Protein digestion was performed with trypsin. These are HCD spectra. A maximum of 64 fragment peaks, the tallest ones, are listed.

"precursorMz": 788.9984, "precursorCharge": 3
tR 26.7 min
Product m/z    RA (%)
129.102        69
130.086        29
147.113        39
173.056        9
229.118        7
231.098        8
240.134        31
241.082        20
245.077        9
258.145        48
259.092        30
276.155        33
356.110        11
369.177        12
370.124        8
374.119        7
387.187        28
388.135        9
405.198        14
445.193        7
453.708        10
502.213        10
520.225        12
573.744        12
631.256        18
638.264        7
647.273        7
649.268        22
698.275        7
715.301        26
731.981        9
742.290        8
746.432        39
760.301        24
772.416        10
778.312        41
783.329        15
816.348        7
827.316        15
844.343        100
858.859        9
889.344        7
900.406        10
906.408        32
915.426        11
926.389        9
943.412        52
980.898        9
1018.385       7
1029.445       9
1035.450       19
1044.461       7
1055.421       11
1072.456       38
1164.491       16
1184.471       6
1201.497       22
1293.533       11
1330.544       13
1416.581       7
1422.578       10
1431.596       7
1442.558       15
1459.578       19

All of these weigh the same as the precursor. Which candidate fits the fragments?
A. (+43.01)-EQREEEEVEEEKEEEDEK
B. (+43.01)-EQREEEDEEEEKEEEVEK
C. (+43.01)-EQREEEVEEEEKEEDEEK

C, namely (+43.01)-EQREEEVEEEEKEEDEEK. Compare the matched b and y ions: 19 for A, 5 for B and 23 for C.

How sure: 99%
Labelled peaks:
ion	m/z
y1-H2O	129.102
y1-NH3	130.086
y1	147.113
b1	173.056
int EV	229.118
int EE-CO	231.098
int EE-H2O	241.082
int ED	245.077
y2-H2O	258.145
int EE	259.092
y2	276.155
int EED-H2O	356.110
int EEE-H2O	370.124
int EED	374.119
y3-H2O	387.187
int EEE	388.135
y3	405.198
y7-NH3^2+	445.193
y7^2+	453.708
y4-H2O	502.213
y4	520.225
y9-H2O^2+	573.744
y5-H2O	631.256
y10-H2O^2+	638.264
y10^2+	647.273
y5	649.268
b5-NH3	698.275
b5	715.301
y6-H2O	760.301
y6	778.312
precursor-NH3^3+	783.329
a6	816.348
b6-NH3	827.316
b6	844.343
b13^2+	858.859
y7	906.408
b7-NH3	926.389
b7	943.412
b15^2+	980.898
y8	1035.450
a8	1044.461
b8-NH3	1055.421
b8	1072.456
y9	1164.491
b9-NH3	1184.471
b9	1201.497
y10	1293.533
b10	1330.544
y11	1422.578
a11	1431.596
b11-NH3	1442.558
b11	1459.578